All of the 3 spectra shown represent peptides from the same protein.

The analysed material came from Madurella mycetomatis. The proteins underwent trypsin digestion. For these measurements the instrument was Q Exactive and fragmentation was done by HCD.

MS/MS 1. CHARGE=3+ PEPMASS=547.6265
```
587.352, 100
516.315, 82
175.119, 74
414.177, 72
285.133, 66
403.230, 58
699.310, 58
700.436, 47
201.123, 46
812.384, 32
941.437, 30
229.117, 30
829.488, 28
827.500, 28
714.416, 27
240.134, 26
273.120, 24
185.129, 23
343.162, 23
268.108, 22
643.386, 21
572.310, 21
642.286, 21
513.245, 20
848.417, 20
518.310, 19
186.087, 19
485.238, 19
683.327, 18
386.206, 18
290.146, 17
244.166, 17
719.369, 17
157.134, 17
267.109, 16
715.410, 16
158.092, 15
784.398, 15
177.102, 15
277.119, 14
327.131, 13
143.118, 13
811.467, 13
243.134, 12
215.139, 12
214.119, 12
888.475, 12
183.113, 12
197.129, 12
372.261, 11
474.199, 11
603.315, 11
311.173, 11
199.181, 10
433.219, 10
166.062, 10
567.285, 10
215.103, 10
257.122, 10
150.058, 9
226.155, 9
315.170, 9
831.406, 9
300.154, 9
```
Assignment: FHEVEGIELALLDR [confident, 99%]
Matched peaks: int. LA-CO (157.13), y1-NH3 (158.09), y1 (175.12), int. LA (185.13), int. EV-CO (201.12), int. IE-CO (215.14), int. EV (229.12), int. IE (243.13), int. HE (267.11), y2-NH3 (273.12), b2 (285.13), y2 (290.15), int. EGI (300.15), y3-NH3 (386.21), y3 (403.23), b3 (414.18), b4 (513.25), y4 (516.32), y5 (587.35), b5 (642.29), b6 (699.31), y6 (700.44), y7-H2O (811.47), b8 (941.44)
Looks chimeric with: GAVDLANAVIAAAEKPK [z=3] - y2 (244.17), b4 (343.16), y3 (372.26), y7 (714.42), y8 (827.50)

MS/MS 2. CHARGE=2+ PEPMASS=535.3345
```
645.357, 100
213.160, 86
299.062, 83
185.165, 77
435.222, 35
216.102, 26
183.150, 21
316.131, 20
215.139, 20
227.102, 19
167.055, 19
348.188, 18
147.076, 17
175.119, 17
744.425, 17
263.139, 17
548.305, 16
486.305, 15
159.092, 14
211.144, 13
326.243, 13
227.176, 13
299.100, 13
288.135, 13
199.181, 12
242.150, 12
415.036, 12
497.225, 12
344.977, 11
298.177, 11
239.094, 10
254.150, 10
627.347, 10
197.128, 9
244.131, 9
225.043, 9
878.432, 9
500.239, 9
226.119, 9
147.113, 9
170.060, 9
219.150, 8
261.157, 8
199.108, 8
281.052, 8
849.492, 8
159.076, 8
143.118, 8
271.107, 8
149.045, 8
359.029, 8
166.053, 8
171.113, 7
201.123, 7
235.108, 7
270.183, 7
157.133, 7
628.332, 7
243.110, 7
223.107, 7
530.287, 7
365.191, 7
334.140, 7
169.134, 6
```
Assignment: VLIVPLSSNK [confident, 99%]
Matched peaks: y1 (147.11), a2 (185.17), b2 (213.16), y2-NH3 (244.13), y2 (261.16), int. PLS (298.18), b3 (326.24), y3 (348.19), y4 (435.22), y5 (548.31), y6-H2O (627.35), y6-NH3 (628.33), y6 (645.36), y7 (744.43)

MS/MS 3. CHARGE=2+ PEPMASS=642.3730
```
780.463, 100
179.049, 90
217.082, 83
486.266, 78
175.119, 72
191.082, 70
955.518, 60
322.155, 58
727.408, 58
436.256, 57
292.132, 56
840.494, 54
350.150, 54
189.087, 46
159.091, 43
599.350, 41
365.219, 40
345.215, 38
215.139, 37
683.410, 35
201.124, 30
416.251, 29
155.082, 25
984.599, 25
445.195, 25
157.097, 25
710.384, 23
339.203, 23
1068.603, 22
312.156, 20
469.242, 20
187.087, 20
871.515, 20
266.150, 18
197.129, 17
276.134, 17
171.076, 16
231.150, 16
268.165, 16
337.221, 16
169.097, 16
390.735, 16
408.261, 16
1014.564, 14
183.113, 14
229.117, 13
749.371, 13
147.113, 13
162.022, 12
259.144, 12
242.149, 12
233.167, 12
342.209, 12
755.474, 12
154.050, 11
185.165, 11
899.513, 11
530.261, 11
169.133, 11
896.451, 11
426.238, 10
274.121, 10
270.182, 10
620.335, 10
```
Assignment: GVLSFPPAVAPTK [confident, 99%]
Matched peaks: y1 (147.11), b2 (157.10), int. AVA (242.15), int. PPA (266.15), int. PAV (268.17), b3 (270.18), b4-H2O (339.20), y7^2 (342.21), y3 (345.22), int. PPAV (365.22), y8^2 (390.74), y4 (416.25), int. PPAVA (436.26), y7 (683.41), y8 (780.46), y10 (1014.56)

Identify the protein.
glycine--tRNA ligase (MMYC01_209174, A0A175VUI8).

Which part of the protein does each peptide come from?
FHEVEGIELALLDR (288-301), GVLSFPPAVAPTK (533-545), VLIVPLSSNK (546-555).

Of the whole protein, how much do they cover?
37 of 662 amino acid residues (6%).